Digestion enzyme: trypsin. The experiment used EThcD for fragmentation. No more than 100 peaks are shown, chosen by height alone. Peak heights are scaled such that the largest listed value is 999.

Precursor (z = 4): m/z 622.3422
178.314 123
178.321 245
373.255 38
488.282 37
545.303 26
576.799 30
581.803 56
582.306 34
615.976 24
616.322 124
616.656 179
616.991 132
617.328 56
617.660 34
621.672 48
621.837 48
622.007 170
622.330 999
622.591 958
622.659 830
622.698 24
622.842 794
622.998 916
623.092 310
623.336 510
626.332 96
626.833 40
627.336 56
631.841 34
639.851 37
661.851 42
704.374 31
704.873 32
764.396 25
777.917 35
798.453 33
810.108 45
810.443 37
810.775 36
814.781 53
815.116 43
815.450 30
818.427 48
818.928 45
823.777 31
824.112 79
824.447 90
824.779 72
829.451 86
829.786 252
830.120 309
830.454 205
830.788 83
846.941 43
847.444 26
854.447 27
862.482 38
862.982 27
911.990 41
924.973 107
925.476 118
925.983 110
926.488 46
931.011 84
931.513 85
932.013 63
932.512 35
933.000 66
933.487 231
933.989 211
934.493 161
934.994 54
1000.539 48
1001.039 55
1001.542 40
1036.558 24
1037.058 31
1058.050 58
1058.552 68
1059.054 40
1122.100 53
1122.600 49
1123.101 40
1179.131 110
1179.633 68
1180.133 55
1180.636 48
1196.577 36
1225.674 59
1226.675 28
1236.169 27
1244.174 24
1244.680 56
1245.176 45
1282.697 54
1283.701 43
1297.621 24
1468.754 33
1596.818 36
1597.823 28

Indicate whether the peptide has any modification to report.
Modifications to report: none.

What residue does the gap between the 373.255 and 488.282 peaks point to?
Measured gap 115.027 versus residue mass 115.027: a match to aspartate (D).

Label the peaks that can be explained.
639.85 y_11^2+; 704.37 y_12^2+; 764.40 z_6; 631.84 z_11^2+; 1000.54 z_18^2+; 1058.05 z_19^2+; 1122.10 z_20^2+; 373.26 c_3; 488.28 c_4; 1282.70 c_12; 798.45 c_15^2+; 862.48 c_16^2+; 931.01 c_17^2+; 1036.56 c_19^2+; 1179.13 c_21^2+; 626.33 y_5-NH3; 829.45 precursor^3+; 627.34 y_5-NH3 isotope; 704.87 y_12^2+ isotope; 862.98 c_16^2+ isotope; 931.51 c_17^2+ isotope; 932.01 c_17^2+ 2nd isotope; 932.51 c_17^2+ 3rd isotope; 1001.04 z_18^2+ isotope; 1001.54 z_18^2+ 2nd isotope; 1037.06 c_19^2+ isotope; 1058.55 z_19^2+ isotope; 1059.05 z_19^2+ 2nd isotope; 1122.60 z_20^2+ isotope; 1123.10 z_20^2+ 2nd isotope; 1179.63 c_21^2+ isotope; 1180.13 c_21^2+ 2nd isotope; 1180.64 c_21^2+ 3rd isotope; 1283.70 c_12 isotope

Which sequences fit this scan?
LNKDVPIADIEGLISQHNPWVK (prob. 99%)